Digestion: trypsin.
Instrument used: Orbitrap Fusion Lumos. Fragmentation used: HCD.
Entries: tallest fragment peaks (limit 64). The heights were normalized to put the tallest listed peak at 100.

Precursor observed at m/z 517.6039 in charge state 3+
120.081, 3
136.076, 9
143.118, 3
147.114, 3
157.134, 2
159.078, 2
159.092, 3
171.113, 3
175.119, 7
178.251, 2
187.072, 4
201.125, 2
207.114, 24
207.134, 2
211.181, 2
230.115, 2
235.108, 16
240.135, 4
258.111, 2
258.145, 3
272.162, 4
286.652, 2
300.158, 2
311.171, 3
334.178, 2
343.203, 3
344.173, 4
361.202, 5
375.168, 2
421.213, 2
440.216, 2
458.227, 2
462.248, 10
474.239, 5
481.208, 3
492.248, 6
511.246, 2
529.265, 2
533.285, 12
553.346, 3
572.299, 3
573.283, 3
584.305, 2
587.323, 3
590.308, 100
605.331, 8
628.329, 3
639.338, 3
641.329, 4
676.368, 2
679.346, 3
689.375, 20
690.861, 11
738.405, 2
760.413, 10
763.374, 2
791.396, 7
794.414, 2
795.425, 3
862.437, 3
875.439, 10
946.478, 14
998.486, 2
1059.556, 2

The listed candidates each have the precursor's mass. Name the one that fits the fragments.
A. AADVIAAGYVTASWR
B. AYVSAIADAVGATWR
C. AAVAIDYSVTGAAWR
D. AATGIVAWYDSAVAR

B, namely AYVSAIADAVGATWR.

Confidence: 99%
Marked peaks: immonium Y at 136.076, int(AV-CO) at 143.118, int(SA) at 159.078, immonium W at 159.092, int(AV) at 171.113, y1 at 175.119, int(AD) at 187.072, a2 at 207.114, int(GAT) at 230.115, b2 at 235.108, int(VSA-H2O) at 240.135, int(ADA) at 258.111, int(VSA) at 258.145, int(SAI) at 272.162, y5-H2O^2+ at 286.652, int(IAD) at 300.158, b3 at 334.178, y2-NH3 at 344.173, y2 at 361.202, b4 at 421.213, y3 at 462.248, b5-H2O at 474.239, b5 at 492.248, y4 at 533.285, y5-H2O at 572.299, y5-NH3 at 573.283, b6-H2O at 587.323, y5 at 590.308, b6 at 605.331, b7 at 676.368, y6 at 689.375, y7 at 760.413, b8 at 791.396, b9 at 862.437, y8 at 875.439, y9 at 946.478, y10 at 1059.556